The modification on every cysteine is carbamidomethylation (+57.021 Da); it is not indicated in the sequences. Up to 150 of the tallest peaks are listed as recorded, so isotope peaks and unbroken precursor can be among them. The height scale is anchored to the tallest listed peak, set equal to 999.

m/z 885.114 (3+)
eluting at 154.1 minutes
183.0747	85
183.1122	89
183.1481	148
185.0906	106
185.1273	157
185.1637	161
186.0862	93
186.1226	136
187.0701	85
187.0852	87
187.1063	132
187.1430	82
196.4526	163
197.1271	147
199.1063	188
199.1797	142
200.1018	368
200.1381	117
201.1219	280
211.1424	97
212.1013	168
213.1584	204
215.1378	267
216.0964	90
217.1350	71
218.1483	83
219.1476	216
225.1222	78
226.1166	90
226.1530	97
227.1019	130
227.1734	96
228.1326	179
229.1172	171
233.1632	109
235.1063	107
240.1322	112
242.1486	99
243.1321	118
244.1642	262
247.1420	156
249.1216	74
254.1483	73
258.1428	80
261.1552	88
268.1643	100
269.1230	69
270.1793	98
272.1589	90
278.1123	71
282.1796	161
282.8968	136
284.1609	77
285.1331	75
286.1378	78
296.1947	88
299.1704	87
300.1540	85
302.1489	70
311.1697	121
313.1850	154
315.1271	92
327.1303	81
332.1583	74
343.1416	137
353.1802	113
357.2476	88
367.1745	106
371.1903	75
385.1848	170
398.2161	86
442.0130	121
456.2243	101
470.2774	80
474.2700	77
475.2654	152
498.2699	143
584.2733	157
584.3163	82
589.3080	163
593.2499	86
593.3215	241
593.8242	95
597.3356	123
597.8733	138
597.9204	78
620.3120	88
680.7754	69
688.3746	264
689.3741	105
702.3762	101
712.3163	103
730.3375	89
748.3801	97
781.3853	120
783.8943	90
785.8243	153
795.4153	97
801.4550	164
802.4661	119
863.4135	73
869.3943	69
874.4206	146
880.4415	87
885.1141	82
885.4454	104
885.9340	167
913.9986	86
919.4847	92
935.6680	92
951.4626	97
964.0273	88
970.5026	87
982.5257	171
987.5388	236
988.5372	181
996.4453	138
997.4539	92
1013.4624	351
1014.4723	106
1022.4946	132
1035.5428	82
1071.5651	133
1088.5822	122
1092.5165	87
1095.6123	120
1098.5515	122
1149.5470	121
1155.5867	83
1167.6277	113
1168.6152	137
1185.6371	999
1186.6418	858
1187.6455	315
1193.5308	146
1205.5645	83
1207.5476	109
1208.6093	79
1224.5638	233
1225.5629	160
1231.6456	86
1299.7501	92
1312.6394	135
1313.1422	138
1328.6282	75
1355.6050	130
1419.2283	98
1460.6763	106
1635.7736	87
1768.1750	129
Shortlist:
  VFLNYFDNPGGMIPTWLVNWAAK (secure)
PTMs: none
Theoretical neutral mass: 2652.3199 Da
Intensity explained: 41%
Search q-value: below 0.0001
Source protein: Phosphatidylcholine transfer protein (PCTP, A0A671X597)
Measured neutral mass: 2652.320 Da
Order not shown by the fragments: V1-F2, L3-N4, Y5-N8, P9-G11, W20-A21, A22-K23
Annotation: y2-18 (200.1381), y2-17 (201.1219), int(PGG) (212.1013), y2 (218.1483), a2 (219.1476), b2 (247.1420), int(NPG) (269.1230), y3-17 (272.1589), int(DNP) (327.1303), int(PGGM) (343.1416), int(PTW-18) (367.1745), int(PTW) (385.1848), int(PGGMI) (456.2243), b4 (474.2700), y4 (475.2654), int(IPTW) (498.2699), y10-18^2 (584.3163), y5 (589.3080), y10^2 (593.3215), y10^2 isotope (593.8242), int(PTWLV) (597.3356), b5-17 (620.3120), y6 (688.3746), y6 isotope (689.3741), y7 (801.4550), prec^3 (885.1141), prec^3 isotope (885.4454), y8-17 (970.5026), y8 (987.5388), y8 isotope (988.5372), b8-17 (996.4453), b8-17 isotope (997.4539), b8 (1013.4624), b8 isotope (1014.4723), y9-17 (1071.5651), y9 (1088.5822), b9-18 (1092.5165), y10-18 (1167.6277), y10-17 (1168.6152), y10 (1185.6371), y10 isotope (1186.6418), y10 2nd isotope (1187.6455), b11-17 (1207.5476), b11 (1224.5638), b11 isotope (1225.5629), b12 (1355.6050)

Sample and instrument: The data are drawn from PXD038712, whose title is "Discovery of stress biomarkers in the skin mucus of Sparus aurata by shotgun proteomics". The sample material stems from Sparus aurata. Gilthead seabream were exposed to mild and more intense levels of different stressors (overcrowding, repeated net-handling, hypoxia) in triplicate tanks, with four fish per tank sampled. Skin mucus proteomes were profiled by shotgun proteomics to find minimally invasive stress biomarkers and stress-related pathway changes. Recorded for this sample: material: skin mucus; treatment: hypoxia. Digestion: trypsin. Run on Q Exactive.